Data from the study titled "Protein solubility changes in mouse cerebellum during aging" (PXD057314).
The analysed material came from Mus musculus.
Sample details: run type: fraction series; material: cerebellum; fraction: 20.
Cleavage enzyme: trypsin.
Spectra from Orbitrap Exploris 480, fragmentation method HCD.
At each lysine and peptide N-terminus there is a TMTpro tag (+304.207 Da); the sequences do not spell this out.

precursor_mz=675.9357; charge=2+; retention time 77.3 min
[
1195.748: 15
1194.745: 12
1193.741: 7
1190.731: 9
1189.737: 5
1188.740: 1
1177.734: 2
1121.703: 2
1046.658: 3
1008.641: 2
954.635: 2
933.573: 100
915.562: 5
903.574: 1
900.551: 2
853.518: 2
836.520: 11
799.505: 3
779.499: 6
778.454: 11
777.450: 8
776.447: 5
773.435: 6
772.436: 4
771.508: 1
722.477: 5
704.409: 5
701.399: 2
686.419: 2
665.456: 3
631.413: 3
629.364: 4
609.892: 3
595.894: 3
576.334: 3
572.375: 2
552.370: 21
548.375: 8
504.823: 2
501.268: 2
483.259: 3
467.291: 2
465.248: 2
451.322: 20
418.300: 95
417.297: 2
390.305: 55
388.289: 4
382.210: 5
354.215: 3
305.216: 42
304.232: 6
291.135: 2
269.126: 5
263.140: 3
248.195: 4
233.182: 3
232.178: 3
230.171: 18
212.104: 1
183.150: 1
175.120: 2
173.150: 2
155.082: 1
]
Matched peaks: 451.32 [y(1)+ +K] | 552.37 [y(2)+ +T] | 665.46 [y(3)+ +I] | 722.48 [y(4)+ +G] | 779.50 [y(5)+ +G] | 836.52 [y(6)+ +G] | 933.57 [y(7)+ +P] | 467.29 [y(7)++] | 418.30 [b(1)+ +I] | 572.38 [b(3)+ +PG] | 686.42 [b(5)+ +GG] | 799.51 [b(6)+ +I] | 900.55 [b(7)+ +T] | 915.56 [y(7)-H2O+] | 390.31 [a(1)+] | 771.51 [a(6)+] | 155.08 [internal PG] | 212.10 [internal PGG] | 269.13 [internal PGGG] | 382.21 [internal PGGGI] | 483.26 [internal PGGGIT] | 305.22 [cleaved tag]
Matches:
1) IPGGGITK (0.99)
PTMs: only the fixed ones | Chemical formula: C49[13C]14H109N11[15N]4O16 | Calculated mass: 1349.8528 Da | Explained intensity: 68% | Source protein: Proteasome assembly chaperone 2 (Psmg2, Q9EST4) | Protein positions: 181-188 | Protein's organism: Mus musculus